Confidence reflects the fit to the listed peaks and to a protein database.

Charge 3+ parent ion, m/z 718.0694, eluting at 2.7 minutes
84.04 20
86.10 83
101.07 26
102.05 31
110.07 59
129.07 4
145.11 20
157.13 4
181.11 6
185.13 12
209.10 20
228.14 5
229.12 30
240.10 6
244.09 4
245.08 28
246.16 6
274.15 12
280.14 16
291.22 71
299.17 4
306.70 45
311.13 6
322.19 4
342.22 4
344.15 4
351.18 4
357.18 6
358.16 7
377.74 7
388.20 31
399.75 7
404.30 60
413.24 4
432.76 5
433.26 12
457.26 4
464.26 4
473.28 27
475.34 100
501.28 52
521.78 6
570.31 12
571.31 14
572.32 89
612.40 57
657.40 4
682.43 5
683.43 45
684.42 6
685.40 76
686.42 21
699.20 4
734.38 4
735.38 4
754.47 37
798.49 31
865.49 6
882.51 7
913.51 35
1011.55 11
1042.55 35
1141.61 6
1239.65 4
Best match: [iTRAQ4plex]-ENLALLDEVEQAAHALK[iTRAQ4plex] (prob. 99%)
Mods: an iTRAQ 4-plex tag on the N-terminus and an iTRAQ 4-plex tag on K17
Formula: C89[13C]6H158N24[15N]2O30
Monoisotopic mass: 2151.1779 Da
Precursor error: +3.9 ppm
Explained intensity: 88%
Stretches of unproven order: V9-Q11
Identified fragments:
84.04 20 immonium E-18
86.10 83 immonium L/I
101.07 26 immonium Q
102.05 31 immonium E
110.07 59 immonium H
129.07 4 unknown
145.11 20 unknown
157.13 4 int. LA-28
181.11 6 int. AH-28
185.13 12 int. LA
209.10 20 int. AH
228.14 5 int. NL
229.12 30 int. LD
240.10 6 unknown
244.09 4 unknown
245.08 28 int. DE
246.16 6 a1
274.15 12 b1
280.14 16 int. AAH
291.22 71 y1
299.17 4 unknown
306.70 45 y4(2+)
311.13 6 unknown
322.19 4 int. HAL
342.22 4 y5(2+)
344.15 4 int. DEV
351.18 4 int. AAHA
357.18 6 int. VEQ
358.16 7 int. LDE
377.74 7 y6(2+)
388.20 31 b2
399.75 7 unknown
404.30 60 y2
413.24 4 int. ALLD
432.76 5 unknown
433.26 12 y7-17(2+)
457.26 4 unknown
464.26 4 unknown
473.28 27 a3
475.34 100 y3
501.28 52 b3
521.78 6 unknown
570.31 12 unknown
571.31 14 unknown
572.32 89 b4
612.40 57 y4
657.40 4 a5
682.43 5 unknown
683.43 45 y5
684.42 6 unknown
685.40 76 b5
686.42 21 unknown
699.20 4 unknown
734.38 4 unknown
735.38 4 unknown
754.47 37 y6
798.49 31 b6
865.49 6 y7-17
882.51 7 unknown
913.51 35 b7
1011.55 11 unknown
1042.55 35 b8
1141.61 6 unknown
1239.65 4 unknown

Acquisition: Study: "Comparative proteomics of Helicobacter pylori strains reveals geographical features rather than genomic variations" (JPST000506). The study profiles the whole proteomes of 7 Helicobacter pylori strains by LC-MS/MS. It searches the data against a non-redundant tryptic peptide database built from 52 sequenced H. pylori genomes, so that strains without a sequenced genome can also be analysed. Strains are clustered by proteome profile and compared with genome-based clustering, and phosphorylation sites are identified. Recorded for this sample: organism: Helicobacter pylori. Cleavage enzyme: trypsin.